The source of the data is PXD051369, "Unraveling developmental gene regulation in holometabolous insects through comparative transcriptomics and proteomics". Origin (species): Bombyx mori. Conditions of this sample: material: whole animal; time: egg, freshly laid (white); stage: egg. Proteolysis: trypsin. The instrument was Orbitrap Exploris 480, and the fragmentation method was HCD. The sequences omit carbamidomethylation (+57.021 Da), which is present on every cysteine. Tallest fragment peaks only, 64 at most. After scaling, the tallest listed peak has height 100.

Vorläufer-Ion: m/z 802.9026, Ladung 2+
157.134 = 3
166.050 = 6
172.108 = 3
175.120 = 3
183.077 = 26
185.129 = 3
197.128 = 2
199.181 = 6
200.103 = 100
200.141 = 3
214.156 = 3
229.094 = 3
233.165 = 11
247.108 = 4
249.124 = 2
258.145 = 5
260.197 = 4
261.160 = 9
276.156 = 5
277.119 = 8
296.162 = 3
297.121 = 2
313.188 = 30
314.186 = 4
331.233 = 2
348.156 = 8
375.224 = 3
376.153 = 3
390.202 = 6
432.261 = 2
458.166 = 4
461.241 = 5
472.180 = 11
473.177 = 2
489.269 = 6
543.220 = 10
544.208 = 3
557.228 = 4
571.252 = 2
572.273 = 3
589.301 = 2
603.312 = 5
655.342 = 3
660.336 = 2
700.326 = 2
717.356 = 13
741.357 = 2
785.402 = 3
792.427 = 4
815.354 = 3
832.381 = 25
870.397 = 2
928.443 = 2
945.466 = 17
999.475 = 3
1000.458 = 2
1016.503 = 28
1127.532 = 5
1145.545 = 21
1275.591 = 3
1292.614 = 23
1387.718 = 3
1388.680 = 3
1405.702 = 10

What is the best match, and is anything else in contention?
{"AQLFEAIDNNNVEK": "near certain"}

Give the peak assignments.
mz,ion
276.156,y(2)
375.224,y(3)
489.269,y(4)
603.312,y(5)
717.356,y(6)
832.381,y(7)
945.466,y(8)
1016.503,y(9)
1145.545,y(10)
1292.614,y(11)
1405.702,y(12)
200.103,b(2)
313.188,b(3)
589.301,b(5)
660.336,b(6)
258.145,y(2)-H2O
700.326,y(6)-NH3
815.354,y(7)-NH3
928.443,y(8)-NH3
999.475,y(9)-NH3
1127.532,y(10)-H2O
1275.591,y(11)-NH3
1388.680,y(12)-NH3
183.077,b(2)-NH3
296.162,b(3)-NH3
572.273,b(5)-NH3
172.108,a(2)
157.134,internal AI-CO
185.129,internal AI
229.094,internal NN
233.165,internal LF-CO
249.124,internal FE-CO
261.160,internal LF
277.119,internal FE
348.156,internal FEA
390.202,internal LFE
458.166,internal DNNN
461.241,internal LFEA

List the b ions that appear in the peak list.
b2, b3, b5 and b6.

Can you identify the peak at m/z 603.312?
The signal at m/z 603.312 is annotated y(5): the last 5 residues (NNVEK), charge 1+.